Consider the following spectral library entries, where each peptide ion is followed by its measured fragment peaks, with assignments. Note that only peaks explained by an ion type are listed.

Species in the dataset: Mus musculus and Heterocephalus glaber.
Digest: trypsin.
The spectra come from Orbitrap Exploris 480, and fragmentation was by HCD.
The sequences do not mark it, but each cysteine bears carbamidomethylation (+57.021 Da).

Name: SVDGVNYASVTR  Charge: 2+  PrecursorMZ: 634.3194
136.076 : 22 [imm. Y]
159.113 : 93 [a2]
175.120 : 7 [y1]
187.108 : 27 [b2]
272.124 : 6 [internal VDG]
302.137 : 5 [b3]
341.148 : 12 [b4-H2O]
359.156 : 15 [b4]
462.269 : 21 [y4]
533.304 : 42 [y5]
696.367 : 38 [y6]
810.410 : 100 [y7]
909.477 : 15 [y8]
966.501 : 46 [y9]
1081.526 : 90 [y10]
Match confidence: 0.99

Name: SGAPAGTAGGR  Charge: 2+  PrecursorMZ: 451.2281
141.103 : 18 [internal AP-CO]
145.062 : 26 [b2]
169.097 : 20 [internal AP]
175.119 : 13 [y1]
216.100 : 10 [b3]
334.678 : 17 [y8-H2O(2+)]
343.683 : 100 [y8(2+)]
461.252 : 12 [y5]
518.270 : 79 [y6]
589.307 : 80 [y7]
686.357 : 84 [y8]
Match confidence: 0.99

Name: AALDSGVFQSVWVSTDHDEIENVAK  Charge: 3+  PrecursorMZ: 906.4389
110.071 : 28 [imm. H]
115.087 : 34 [a2]
120.081 : 100 [imm. F]
129.103 : 45 [y1-H2O]
143.082 : 49 [b2]
147.113 : 31 [y1]
159.092 : 27 [imm. W]
343.201 : 23 [a4]
371.192 : 25 [b4]
821.883 : 44 [y14(2+)]
871.439 : 32 [y15(2+)]
914.943 : 24 [y16(2+)]
915.447 : 29 [y16(2+) M+1]
970.456 : 30 [y17-NH3(2+)]
1052.508 : 40 [y18(2+)]
1054.520 : 39 [y9]
1130.561 : 32 [y20(2+)]
1169.542 : 24 [y10]
1231.573 : 24 [y22(2+)]
1270.604 : 23 [y11]
1357.620 : 88 [y12]
1456.697 : 34 [y13]
Match confidence: 0.99